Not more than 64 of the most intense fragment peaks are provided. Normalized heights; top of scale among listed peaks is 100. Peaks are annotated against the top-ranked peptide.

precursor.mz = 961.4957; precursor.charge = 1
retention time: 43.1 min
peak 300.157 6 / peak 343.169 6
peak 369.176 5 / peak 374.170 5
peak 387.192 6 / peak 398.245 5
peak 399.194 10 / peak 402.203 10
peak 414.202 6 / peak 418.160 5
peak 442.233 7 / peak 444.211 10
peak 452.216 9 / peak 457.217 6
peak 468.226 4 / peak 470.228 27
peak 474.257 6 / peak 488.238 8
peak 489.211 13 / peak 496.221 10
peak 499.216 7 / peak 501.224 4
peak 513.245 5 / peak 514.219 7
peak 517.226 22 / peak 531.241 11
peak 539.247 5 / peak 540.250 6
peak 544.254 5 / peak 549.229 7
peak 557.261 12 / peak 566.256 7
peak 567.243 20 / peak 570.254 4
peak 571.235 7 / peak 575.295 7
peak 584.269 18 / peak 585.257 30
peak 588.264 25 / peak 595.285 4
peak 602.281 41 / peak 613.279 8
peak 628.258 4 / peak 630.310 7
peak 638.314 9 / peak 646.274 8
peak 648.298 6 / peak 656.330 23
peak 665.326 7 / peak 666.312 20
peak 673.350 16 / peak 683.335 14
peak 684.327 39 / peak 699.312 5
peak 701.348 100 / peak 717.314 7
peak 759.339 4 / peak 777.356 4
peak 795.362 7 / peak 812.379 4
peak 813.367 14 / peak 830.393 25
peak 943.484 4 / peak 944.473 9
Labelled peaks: b3 (300.16); b4-H2O (369.18); b4 (387.19); internal STNV (402.20); internal DSTN (418.16); internal TNVE (444.21); b5-H2O (470.23); y4 (474.26); b5 (488.24); b6-H2O (584.27); b6-NH3 (585.26); b6 (602.28); a7 (673.35); b7-H2O (683.34); b7-NH3 (684.33); b7 (701.35); y7 (777.36); b8-H2O (812.38); b8-NH3 (813.37); b8 (830.39); prec-H2O (943.48); prec-NH3 (944.47)
Proposed peptide: ALDSTNVEL, probability 98%
Modified residues: none | Theoretical neutral mass: 960.4764 Da | Explained intensity: 53% | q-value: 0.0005 | Source protein: Ras-related protein Rab-25 (RAB25, P57735) | Location: 156-164 | Protein's organism: Homo sapiens

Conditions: The biological material was derived from Homo sapiens. The peptides were analyzed without enzymatic digestion. Measured on timsTOF SCP.